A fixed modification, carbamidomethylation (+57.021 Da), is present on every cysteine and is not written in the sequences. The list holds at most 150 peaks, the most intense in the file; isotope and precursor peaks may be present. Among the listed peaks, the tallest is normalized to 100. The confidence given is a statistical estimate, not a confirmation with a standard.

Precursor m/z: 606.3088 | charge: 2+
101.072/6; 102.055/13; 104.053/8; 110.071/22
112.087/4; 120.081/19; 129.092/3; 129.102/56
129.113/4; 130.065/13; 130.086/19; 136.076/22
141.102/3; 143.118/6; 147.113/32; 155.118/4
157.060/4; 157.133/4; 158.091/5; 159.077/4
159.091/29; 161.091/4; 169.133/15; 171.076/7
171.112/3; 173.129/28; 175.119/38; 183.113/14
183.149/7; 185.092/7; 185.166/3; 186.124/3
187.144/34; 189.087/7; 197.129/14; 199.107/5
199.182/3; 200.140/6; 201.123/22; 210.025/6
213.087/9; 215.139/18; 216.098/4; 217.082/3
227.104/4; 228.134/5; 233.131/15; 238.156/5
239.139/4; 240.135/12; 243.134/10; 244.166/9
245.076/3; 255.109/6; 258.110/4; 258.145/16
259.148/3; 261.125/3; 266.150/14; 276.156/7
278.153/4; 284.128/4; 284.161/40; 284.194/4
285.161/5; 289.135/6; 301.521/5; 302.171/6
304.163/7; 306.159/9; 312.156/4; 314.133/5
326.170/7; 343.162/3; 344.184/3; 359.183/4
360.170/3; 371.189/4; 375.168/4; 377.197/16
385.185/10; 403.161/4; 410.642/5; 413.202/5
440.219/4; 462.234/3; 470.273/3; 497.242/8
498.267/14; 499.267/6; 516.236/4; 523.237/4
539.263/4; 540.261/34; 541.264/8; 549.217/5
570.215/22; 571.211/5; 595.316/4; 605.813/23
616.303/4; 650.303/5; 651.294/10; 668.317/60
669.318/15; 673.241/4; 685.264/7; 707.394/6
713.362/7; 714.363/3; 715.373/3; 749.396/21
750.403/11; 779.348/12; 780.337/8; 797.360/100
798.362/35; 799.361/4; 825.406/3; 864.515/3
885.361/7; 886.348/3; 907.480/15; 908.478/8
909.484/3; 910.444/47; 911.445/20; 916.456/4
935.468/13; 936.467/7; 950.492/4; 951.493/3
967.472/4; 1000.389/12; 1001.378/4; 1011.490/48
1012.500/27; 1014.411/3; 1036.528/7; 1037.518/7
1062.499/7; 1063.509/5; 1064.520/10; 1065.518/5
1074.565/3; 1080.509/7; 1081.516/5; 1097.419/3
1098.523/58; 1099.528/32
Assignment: ISTLEQYAMR
Match probability: 99%
PTMs: none; Calculated mass: 1210.6016 Da; Error: +1.2 ppm; Intensity explained: 54%; Protein: T-complex protein 1 subunit epsilon (DPMN_078867, A0A9D3YRZ6)
Labelled peaks: 101.072 = imm Q, 102.055 = imm E, 104.053 = imm M, 112.087 = imm R-NH3, 129.113 = imm R, 136.076 = imm Y, 158.091 = y1-NH3, 161.091 = int(ST-CO), 171.076 = int(ST-H2O), 173.129 = a2, 175.119 = y1, 183.113 = b2-H2O, 187.144 = int(TL-CO), 189.087 = int(ST), 197.129 = int(TL-H2O), 201.123 = b2, 215.139 = int(TL), 243.134 = int(LE), 258.110 = int(EQ), 284.161 = b3-H2O, 285.161 = b3-H2O isotope, 289.135 = y2-NH3, 302.171 = b3, 306.159 = y2, 326.170 = int(TLE-H2O), 344.184 = int(TLE), 359.183 = y3-H2O, 360.170 = y3-NH3, 371.189 = int(LEQ), 377.197 = y3, 497.242 = y8-H2O++, 523.237 = y4-NH3, 540.261 = y4, 541.264 = y4 isotope, 651.294 = y5-NH3, 668.317 = y5, 669.318 = y5 isotope, 779.348 = y6-H2O, 780.337 = y6-NH3, 797.360 = y6, 798.362 = y6 isotope, 799.361 = y6 2nd isotope, 910.444 = y7, 911.445 = y7 isotope, 1011.490 = y8, 1012.500 = y8 isotope, 1080.509 = y9-H2O, 1081.516 = y9-H2O isotope, 1098.523 = y9, 1099.528 = y9 isotope

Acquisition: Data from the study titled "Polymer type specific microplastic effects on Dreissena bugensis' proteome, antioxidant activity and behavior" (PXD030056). Source organism: Dreissena rostriformis bugensis. Sample conditions: material: digestive gland. The digestion used trypsin. MS instrument: Q Exactive HF-X.